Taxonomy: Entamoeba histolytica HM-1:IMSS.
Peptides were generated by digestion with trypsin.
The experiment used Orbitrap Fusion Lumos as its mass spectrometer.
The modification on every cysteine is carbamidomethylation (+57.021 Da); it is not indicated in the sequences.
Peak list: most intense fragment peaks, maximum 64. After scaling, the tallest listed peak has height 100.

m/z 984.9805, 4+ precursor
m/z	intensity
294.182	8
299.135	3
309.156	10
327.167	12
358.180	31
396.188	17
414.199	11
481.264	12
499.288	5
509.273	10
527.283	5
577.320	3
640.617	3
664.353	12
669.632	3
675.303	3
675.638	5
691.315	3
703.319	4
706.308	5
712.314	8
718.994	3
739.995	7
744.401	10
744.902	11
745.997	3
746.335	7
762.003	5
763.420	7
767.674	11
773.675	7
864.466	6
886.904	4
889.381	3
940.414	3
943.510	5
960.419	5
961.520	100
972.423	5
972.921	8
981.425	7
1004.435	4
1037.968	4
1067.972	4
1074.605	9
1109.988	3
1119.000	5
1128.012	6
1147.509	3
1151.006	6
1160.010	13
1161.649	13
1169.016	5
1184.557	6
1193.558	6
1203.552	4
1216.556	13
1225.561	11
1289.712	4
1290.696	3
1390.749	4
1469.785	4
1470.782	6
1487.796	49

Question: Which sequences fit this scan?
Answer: M[Oxidation]PIPENLHQETHSNQM[Oxidation]SQTTIPTQSLPTVSTESLK, confident

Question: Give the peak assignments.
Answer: 577.32 -> y(5)+ | 664.35 -> y(6)+ | 763.42 -> y(7)+ | 864.47 -> y(8)+ | 961.52 -> y(9)+ | 481.26 -> y(9)++ | 1074.61 -> y(10)+ | 1390.75 -> y(13)+ | 1487.80 -> y(14)+ | 744.40 -> y(14)++ | 358.18 -> b(3)+ | 886.90 -> b(15)++ | 960.42 -> b(16)++ | 640.62 -> b(16)+++ | 669.63 -> b(17)+++ | 1067.97 -> b(18)++ | 712.31 -> b(18)+++ | 746.00 -> b(19)+++ | 1169.02 -> b(20)++ | 1225.56 -> b(21)++ | 943.51 -> y(9)-H2O+ | 1469.79 -> y(14)-H2O+ | 1470.78 -> y(14)-NH3+ | 294.18 -> b(3)-CH4SO+ | 1109.99 -> b(19)-NH3++ | 1160.01 -> b(20)-H2O++ | 1216.56 -> b(21)-H2O++ | 309.16 -> PTQ-H2O internal | 327.17 -> PTQ internal | 414.20 -> PTQS internal | 527.28 -> PTQSL internal | 744.90 -> y(14)++ 13C | 746.34 -> b(19)+++ 13C

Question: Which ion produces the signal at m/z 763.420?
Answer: At m/z 763.420 the ion is y(7)+, which denotes the last 7 residues (VSTESLK), charge 1+.

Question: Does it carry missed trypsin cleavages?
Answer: Count: 0.

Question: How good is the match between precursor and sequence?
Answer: The deviation from the calculated m/z of 984.9793 is +1.2 ppm.

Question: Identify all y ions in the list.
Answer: y5, y6, y7, y8, y9, y10, y13 and y14.